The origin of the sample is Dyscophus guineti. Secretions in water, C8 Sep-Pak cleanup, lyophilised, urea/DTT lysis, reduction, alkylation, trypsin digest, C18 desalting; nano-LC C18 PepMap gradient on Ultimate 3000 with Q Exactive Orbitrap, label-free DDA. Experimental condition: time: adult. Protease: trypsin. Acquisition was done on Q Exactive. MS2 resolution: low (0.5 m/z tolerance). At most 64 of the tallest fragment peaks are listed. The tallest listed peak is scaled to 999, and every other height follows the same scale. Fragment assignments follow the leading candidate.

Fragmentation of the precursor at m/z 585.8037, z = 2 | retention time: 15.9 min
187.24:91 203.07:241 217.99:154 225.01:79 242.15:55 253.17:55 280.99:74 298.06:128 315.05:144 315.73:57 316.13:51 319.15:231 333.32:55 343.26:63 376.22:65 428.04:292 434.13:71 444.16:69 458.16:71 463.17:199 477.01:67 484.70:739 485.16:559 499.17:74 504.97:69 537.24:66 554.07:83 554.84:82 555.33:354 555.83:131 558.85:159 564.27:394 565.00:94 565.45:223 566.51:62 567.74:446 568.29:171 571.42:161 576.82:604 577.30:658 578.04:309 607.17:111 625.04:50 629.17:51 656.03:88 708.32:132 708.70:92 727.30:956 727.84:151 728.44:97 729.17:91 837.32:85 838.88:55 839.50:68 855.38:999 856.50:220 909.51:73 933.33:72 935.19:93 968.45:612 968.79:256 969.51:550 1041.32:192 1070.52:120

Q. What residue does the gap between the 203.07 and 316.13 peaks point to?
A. Observed 113.06, residue mass 113.08, matched to leucine or isoleucine (L/I).

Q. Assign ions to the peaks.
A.
203.07 → b(2)
217.99 → y(2)
298.06 → b(3)-H2O
316.13 → b(3)
319.15 → y(3)
376.22 → y(4)
444.16 → b(4)
463.17 → y(5)
484.70 → y(9)++
564.27 → y(6)
576.82 → precursor-H2O++
607.17 → b(5)
708.32 → b(6)
727.30 → y(7)
855.38 → y(8)
856.50 → y(8) iso1
968.45 → y(9)

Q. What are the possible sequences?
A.
1) TTIQYTSGTAK: firm

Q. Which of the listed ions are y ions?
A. y2, y3, y4, y5, y6, y7, y8 and y9.

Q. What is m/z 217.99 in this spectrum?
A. The annotation at m/z 217.99 is y(2), which stands for the last 2 residues (AK), charge 1+.